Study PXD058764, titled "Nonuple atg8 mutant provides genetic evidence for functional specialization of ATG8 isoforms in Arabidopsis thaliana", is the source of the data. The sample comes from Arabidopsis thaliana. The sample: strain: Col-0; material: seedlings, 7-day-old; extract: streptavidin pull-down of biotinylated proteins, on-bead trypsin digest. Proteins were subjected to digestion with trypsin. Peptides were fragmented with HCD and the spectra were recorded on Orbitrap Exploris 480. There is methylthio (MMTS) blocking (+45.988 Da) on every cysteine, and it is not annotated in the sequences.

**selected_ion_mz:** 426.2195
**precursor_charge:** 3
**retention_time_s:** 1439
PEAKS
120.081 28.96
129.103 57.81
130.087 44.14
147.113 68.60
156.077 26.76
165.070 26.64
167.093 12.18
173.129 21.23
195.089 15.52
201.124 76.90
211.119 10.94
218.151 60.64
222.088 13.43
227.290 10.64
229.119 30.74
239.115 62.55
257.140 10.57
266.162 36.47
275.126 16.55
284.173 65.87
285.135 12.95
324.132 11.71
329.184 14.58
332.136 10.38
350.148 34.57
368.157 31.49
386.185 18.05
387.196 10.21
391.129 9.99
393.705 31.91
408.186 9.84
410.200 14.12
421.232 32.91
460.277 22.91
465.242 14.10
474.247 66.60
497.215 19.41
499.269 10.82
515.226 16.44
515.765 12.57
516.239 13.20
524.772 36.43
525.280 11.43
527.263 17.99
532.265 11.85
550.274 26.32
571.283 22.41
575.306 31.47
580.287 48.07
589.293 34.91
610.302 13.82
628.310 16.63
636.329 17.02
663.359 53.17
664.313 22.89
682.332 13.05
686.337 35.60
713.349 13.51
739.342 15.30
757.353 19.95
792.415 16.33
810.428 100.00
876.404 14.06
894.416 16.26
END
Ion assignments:
- y6, 810.428
- a2, 201.124
- y1, 147.113
- y7^2, 474.247
- y2, 284.173
- TH internal, 239.115
- y1-18, 129.103
- y5, 663.359
- y9-18^2, 580.287
- y1-17, 130.087
- y2-18, 266.162
- y8^2, 524.772
- y9^2, 589.293
- ETH-18 internal, 350.148
- y3, 421.232
- ETH internal, 368.157
- b2, 229.119
- immonium F, 120.081
- y4, 550.274
- THF internal, 386.185
- HFIE internal, 527.263
- HH internal, 275.126
- ETHF internal, 515.226
- y6-18, 792.415
- y7-18^2, 465.242
- HF internal, 285.135
- y8-18^2, 515.765
- y4-18, 532.265
- y3^2, 211.119
- THFI internal, 499.269
- HF-28 internal, 257.140
Potential peptides:
1) VETHFIEHHK, probability 99%
PTMs: none; Precursor mass error: +0.5 ppm; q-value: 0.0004; Neutral mass: 1275.637 Da; Termini: one end was not made by the enzyme